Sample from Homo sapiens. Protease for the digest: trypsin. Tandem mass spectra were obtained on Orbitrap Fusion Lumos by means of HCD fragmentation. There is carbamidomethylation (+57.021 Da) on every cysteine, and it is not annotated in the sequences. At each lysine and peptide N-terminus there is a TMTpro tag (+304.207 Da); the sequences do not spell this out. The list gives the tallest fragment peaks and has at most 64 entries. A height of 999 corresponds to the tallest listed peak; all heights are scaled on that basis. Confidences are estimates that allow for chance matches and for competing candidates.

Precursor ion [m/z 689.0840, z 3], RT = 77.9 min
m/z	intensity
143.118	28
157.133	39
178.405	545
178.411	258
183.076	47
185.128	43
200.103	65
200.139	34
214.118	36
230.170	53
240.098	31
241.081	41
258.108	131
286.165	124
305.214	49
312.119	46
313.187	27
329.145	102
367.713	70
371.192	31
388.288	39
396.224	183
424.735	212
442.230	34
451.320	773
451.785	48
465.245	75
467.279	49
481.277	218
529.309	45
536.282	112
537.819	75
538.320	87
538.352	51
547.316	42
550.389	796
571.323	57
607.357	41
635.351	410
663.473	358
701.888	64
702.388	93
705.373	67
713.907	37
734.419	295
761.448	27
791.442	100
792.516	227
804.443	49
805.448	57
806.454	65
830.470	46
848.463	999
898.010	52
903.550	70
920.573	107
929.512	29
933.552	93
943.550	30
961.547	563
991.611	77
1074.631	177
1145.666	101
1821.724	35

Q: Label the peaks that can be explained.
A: 451.32 is y(1) +K; 550.39 is y(2) +V; 663.47 is y(3) +I; 792.52 is y(4) +E; 920.57 is y(5) +Q; 991.61 is y(6) +A; 465.25 is b(1) +C; 536.28 is b(2) +A; 635.35 is b(3) +V; 734.42 is b(4) +V; 791.44 is b(5) +G; 848.46 is b(6) +G; 961.55 is b(7) +I; 1074.63 is b(8) +L; 1145.67 is b(9) +A; 903.55 is y(5)-NH3; 451.79 is y(5)-H2O++; 607.36 is a(3); 933.55 is a(7); 157.13 is LA-CO internal; 185.13 is LA internal; 200.10 is AQ internal; 214.12 is VGG internal; 240.10 is QE-H2O internal; 258.11 is QE internal; 313.19 is LAQ internal; 329.15 is AQE internal; 371.19 is QEI internal; 442.23 is LAQE internal; 305.21 is tag ion

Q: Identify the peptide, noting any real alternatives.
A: CAVVGGILAQEIVK, very high

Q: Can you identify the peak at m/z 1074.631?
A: The m/z 1074.631 peak is b(8), meaning the first 8 residues (CAVVGGIL), charge 1+.

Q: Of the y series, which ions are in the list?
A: y1, y2, y3, y4, y5 and y6.

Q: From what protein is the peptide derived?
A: SUMO-activating enzyme subunit 1 (SAE1, Q9UBE0), residues 303 to 316.